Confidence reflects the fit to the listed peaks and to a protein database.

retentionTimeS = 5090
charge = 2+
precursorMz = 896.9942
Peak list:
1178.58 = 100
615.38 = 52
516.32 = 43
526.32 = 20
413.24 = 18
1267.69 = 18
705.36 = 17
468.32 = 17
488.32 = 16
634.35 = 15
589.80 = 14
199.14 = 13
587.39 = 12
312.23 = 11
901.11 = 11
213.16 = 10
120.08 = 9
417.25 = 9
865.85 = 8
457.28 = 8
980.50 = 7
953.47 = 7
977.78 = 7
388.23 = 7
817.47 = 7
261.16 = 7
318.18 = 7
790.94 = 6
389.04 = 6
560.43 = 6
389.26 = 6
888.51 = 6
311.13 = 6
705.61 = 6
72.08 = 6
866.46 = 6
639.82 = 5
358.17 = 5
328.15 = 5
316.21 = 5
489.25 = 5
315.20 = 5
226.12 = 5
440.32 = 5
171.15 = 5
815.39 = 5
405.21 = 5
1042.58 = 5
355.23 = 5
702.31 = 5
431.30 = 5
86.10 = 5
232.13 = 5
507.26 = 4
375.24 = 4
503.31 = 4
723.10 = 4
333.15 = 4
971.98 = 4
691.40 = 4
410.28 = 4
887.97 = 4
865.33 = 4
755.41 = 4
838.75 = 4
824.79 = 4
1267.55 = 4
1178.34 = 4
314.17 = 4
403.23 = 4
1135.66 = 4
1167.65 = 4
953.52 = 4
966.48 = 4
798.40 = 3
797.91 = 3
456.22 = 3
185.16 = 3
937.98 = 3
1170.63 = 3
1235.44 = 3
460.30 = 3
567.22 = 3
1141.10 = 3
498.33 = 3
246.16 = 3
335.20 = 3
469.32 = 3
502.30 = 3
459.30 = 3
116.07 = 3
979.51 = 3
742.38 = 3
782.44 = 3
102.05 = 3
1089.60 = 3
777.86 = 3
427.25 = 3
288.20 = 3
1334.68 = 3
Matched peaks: 507.26 = y4, 705.36 = y6, 953.47 = y8, 1178.58 = y11, 589.80 = y11(2+), 1334.68 = y13, 797.91 = y15(2+), 199.14 = b2, 312.23 = b3, 459.30 = b4, 516.32 = b5, 615.38 = b6, 489.25 = y4-18, 1167.65 = b12-18, 171.15 = a2, 431.30 = a4, 488.32 = a5, 587.39 = a6, 887.97 = p-18(2+), 261.16 = internal LF, 417.25 = internal VLFG, 72.08 = imm. V, 86.10 = imm. L/I, 120.08 = imm. F
Leading candidate: VVLFGVPGAFTPTC(+57.02)SLK
ID confidence: fairly high, 90%
Mods: carbamidomethylation on C14; Monoisotopic mass: 1791.9593 Da; Backbone bonds with an ion: 8 of 16; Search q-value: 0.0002; From protein: Glutaredoxin-dependent peroxiredoxin (L484_001936, W9SEV0); Protein positions: 38-54; Neutral mass: 1791.974 Da
Looks chimeric with: LVAELPEGGVLLLENAR, charge 2, m/z 897.01; its peaks: 213.16 = b2, 246.16 = y2, 413.24 = b4, 526.32 = b5, 866.46 = b9, 1267.69 = y12

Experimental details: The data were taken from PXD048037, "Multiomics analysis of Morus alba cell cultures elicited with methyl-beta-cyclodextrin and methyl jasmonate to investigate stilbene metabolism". Taxonomy: Morus alba. Sample details: material: suspension culture cells; extract: total protein, phenol extraction, tryptic digest. The peptides result from digestion with trypsin. Which instrument and fragmentation? 6550 iFunnel Q-TOF LC/MS and CID.